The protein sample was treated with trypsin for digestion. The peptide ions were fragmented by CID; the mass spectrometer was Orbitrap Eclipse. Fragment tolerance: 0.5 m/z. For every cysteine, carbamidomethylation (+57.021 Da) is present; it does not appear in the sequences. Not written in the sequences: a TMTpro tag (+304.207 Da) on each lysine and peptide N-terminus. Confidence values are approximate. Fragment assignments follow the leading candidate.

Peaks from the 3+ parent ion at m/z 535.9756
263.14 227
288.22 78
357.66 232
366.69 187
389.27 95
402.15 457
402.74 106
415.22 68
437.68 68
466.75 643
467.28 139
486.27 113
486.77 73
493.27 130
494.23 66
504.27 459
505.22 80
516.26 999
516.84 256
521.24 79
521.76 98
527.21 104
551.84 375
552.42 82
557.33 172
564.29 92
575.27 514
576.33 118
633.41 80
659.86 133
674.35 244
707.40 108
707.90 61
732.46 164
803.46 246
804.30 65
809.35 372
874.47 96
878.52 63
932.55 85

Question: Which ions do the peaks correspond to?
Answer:
y2 288.22
y3 389.27
y4 504.27
y5 575.27
y6 674.35
y8 874.47
y8(2+) 437.68
b4 633.41
b5 732.46
b5(2+) 366.69
b7 932.55
b7(2+) 466.75
b8(2+) 516.26
b9(2+) 551.84
b11(2+) 659.86
y4-H2O 486.27
y5-H2O 557.33
b12-H2O(2+) 707.40
y7(2+) or b6(2+) 402.15
y7 or b6 803.46
y4+i 505.22
y5+i 576.33

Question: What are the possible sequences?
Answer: GGLTVAEVADTLR
Match confidence: high, 99%

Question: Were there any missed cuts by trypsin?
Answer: Missed cleavages: none.

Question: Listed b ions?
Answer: b4, b5, b7, b8, b9 and b11.

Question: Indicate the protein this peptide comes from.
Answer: Phosphodiester glycosidase domain-containing protein (KY5_0768, A0A291Q2S0), residues 359 to 371.